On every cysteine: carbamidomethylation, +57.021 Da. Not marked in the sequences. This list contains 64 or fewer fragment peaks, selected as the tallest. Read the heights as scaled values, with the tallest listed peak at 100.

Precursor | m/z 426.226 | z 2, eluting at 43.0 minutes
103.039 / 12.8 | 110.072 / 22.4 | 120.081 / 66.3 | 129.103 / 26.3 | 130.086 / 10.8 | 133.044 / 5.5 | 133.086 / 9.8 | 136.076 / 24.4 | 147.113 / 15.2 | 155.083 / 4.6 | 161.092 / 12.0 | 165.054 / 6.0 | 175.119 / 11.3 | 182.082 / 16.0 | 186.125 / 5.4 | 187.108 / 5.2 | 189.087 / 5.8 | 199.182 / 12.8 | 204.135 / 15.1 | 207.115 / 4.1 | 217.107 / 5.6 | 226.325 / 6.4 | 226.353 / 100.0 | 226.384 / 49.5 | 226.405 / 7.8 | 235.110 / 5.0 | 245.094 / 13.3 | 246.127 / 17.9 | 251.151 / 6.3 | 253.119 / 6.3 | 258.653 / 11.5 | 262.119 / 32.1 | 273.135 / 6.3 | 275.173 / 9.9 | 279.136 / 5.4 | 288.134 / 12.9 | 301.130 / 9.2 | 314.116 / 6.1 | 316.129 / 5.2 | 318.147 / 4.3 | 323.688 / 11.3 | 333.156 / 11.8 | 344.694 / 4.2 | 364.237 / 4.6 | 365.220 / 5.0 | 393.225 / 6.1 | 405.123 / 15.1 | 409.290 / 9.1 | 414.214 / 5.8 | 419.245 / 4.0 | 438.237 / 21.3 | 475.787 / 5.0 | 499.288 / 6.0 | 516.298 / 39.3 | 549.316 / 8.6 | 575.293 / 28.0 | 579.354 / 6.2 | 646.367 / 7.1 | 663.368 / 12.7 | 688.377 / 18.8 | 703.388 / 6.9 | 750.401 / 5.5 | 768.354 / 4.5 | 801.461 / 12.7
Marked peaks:
* 175.119 = y1 +R
* 419.245 = y3 +LM
* 516.298 = y4 +P
* 258.653 = y4^2
* 663.368 = y5 +F
* 750.401 = y6 +S
* 189.087 = b2 +TS
* 318.147 = b3-18
* 161.092 = a2
* 120.081 = imm(F)
Plausible peptides:
#1 TSFPLMR [95%]
Mods: none
Share of listed intensity explained: 20%
Cleavages seen: 5 of 6
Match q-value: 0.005
Protein: SUN domain-containing ossification factor (SUCO, Q9UBS9)
Organism: Homo sapiens
Observed mass: 850.437 Da
Order taken from the database: L5-M6

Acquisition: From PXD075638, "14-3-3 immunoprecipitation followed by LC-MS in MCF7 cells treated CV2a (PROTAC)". Organism: Homo sapiens. The sample: strain: MCF7; material: cells; extract: pan-14-3-3 immunoprecipitation. Digest: trypsin. Recorded with HCD fragmentation (instrument: Orbitrap Exploris 480).